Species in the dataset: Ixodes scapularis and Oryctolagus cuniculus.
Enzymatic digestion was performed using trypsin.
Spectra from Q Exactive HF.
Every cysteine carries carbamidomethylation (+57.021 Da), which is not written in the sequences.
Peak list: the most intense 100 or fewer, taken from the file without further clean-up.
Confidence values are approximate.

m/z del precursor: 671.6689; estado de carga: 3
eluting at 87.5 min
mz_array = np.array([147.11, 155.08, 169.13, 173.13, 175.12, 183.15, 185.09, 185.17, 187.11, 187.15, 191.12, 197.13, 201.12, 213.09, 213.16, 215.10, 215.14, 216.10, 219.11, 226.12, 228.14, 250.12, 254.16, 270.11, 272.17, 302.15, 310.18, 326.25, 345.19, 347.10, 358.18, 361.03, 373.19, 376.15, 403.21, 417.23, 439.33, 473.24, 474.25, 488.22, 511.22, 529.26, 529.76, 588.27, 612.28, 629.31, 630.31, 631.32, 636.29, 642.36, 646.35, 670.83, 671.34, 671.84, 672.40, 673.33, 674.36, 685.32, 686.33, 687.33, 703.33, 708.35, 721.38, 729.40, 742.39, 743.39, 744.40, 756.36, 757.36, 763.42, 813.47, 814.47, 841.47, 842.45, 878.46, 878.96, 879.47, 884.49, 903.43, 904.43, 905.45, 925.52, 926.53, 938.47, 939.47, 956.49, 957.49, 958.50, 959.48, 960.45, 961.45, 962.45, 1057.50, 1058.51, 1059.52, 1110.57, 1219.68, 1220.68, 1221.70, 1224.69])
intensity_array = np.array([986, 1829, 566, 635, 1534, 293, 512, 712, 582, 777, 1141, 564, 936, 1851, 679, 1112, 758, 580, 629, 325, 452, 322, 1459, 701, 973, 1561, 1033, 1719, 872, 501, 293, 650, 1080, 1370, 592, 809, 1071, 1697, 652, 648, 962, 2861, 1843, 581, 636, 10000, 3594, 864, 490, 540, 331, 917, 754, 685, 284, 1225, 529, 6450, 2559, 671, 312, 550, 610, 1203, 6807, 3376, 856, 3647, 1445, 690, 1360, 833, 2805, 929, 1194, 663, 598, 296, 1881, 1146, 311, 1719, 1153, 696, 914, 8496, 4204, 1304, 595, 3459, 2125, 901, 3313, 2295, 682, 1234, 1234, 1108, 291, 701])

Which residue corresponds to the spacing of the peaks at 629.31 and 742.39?
They sit 113.08 apart, and that matches leucine or isoleucine (L/I) (residue mass 113.08).

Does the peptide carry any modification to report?
Modifications to report: none.

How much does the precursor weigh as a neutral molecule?
The m/z less the proton mass (1.00728), all multiplied by 3, is 2011.985 Da.

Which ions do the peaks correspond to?
  147.11 y1 +K
  310.18 y2 +Y
  473.24 y3 +Y
  588.27 y4 +D
  685.32 y5 +P
  756.36 y6 +A
  903.43 y7 +F
  960.45 y8 +G
  1057.50 y9 +P
  529.26 y9^2
  254.16 b2 +RP
  417.23 b3 +Y
  629.31 b5 +PD
  742.39 b6 +I
  841.47 b7 +V
  956.49 b8 +D
  1110.57 b10 +PG
  612.28 b5-17
  938.47 b8-18
  939.47 b8-17
  813.47 a7
  155.08 internal PG
  185.09 internal PD-28
  185.17 internal IV-28
  187.11 internal VD-28
  191.12 internal FA-28
  213.09 internal PD
  213.16 internal IV
  215.10 internal VD
  219.11 internal FA
  270.11 internal DPG
  302.15 internal PGF
  358.18 internal PYP
  373.19 internal PGFA
  376.15 internal YPD
  474.25 y3+i
  529.76 y9^2+i
  630.31 b5+i
  631.32 b5+2i
  686.33 y5+i
  687.33 y5+2i
  743.39 b6+i
  744.40 b6+2i
  757.36 y6+i
  814.47 a7+i
  904.43 y7+i
  957.49 b8+i
  958.50 b8+2i
  961.45 y8+i
  962.45 y8+2i
  1058.51 y9+i
  1059.52 y9+2i

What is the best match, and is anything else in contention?
1) RPYPDIVDPGFAPDYYK 99%

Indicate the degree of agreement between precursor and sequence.
Calc. m/z 671.6633, error +8.4 ppm.

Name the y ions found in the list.
y1, y2, y3, y4, y5, y6, y7, y8 and y9.